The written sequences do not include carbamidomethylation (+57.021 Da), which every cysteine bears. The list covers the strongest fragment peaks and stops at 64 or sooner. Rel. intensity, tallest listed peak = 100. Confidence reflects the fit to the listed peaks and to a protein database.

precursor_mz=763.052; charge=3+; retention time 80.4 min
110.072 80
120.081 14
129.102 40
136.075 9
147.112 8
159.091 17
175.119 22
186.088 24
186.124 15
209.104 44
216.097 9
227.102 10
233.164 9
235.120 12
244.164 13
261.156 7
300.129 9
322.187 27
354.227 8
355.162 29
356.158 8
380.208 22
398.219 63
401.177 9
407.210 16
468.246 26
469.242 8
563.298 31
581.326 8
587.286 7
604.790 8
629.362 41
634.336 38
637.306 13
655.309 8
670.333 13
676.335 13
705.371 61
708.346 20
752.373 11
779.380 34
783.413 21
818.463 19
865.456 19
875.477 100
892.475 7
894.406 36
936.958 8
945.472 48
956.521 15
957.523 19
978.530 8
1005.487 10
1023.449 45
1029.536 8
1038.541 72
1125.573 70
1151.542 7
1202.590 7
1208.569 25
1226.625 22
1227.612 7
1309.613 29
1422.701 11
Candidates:
1) LFHPEQLITGKEDAANNYAR - firm, 99%
Modifications: none | Chemical formula: C101H155N29O32 | Calculated monoisotopic mass: 2286.1393 Da | Bonds covered: 13 of 19 | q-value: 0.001 | Neutral mass: 2286.134 Da | Cleavage: one end was not made by the enzyme
Peak identities:
110.072	Imm-H
120.081	Imm-F
136.075	Imm-Y
175.119	y1
233.164	a2
300.129	internal ANN
355.162	internal PEQ
380.208	b3-H2O
398.219	b3
468.246	internal PEQL
581.326	internal PEQLI
604.790	y11^2
637.306	y5
655.309	y12^2
676.335	y18^3
708.346	y6
752.373	b6
779.380	y7
865.456	b7
894.406	y8
936.958	y17-NH3^2
945.472	y17^2
1005.487	y18-NH3^2
1023.449	y9
1151.542	y10
1208.569	y11
1309.613	y12
1422.701	y13

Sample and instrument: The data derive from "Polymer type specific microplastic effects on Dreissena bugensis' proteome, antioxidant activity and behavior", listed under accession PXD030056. The specimen is from Dreissena rostriformis bugensis. Conditions of this sample: material: digestive gland. enzyme=trypsin. Analysis was carried out on Q Exactive HF-X.